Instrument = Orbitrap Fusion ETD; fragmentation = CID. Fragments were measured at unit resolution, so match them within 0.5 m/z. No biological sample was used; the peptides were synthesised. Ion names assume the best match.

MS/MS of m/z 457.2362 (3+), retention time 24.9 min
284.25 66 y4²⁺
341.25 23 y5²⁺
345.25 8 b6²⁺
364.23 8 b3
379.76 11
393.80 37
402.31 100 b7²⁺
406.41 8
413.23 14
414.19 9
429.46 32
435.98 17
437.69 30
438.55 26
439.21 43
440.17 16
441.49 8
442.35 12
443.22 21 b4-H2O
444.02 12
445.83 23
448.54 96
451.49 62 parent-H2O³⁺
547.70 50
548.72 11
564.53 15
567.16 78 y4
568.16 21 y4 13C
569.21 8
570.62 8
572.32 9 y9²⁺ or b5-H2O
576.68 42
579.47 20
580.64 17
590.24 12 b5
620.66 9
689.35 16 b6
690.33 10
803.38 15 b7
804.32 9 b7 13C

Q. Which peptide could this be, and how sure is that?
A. IIHPEVNPYKC[Carbamidomethyl]
ID confidence: firm